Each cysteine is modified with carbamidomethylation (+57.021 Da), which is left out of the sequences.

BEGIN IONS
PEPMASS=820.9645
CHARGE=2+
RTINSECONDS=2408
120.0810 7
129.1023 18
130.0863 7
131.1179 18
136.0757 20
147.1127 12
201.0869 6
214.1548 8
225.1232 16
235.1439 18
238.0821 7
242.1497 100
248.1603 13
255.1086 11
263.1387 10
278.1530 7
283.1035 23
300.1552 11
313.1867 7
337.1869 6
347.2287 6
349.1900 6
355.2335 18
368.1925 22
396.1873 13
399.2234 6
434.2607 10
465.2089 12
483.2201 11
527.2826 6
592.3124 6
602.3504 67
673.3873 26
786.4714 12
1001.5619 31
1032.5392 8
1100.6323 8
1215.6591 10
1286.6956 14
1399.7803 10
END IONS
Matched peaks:
y1: 147.1127
y2: 248.1603
y3: 347.2287
y4: 434.2607
y6: 602.3504
y7: 673.3873
y8: 786.4714
y10: 1001.5619
y11: 1100.6323
y12: 1215.6591
y13: 1286.6956
y14: 1399.7803
b2: 242.1497
b3: 355.2335
y1-H2O: 129.1023
y1-NH3: 130.0863
b2-NH3: 225.1232
a2: 214.1548
int(IAD): 300.1552
int(QIA): 313.1867
int(IADV): 399.2234
Peptide call: IQIADVSQLAPASVTK (prob. 99%)
Modified residues: none
Theoretical neutral mass: 1639.9145 Da
Precursor error: -0.0 ppm
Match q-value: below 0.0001
Source protein: N-acetylglucosamine repressor (nagC, B6EHL4)
Precursor neutral mass: 1639.914 Da
Order not fixed by the main ion series: I1-Q2, S7-Q8, P11-A12

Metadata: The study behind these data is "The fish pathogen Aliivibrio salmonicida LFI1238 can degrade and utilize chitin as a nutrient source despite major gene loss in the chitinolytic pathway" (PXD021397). The sample is from Aliivibrio salmonicida LFI1238. Sample conditions: strain: LFI1238; medium: minimal medium with 1% beta-chitin as sole carbon source; time: mid-exponential phase. The peptides result from digestion with trypsin. Peptides were fragmented with HCD and the spectra were recorded on Q Exactive.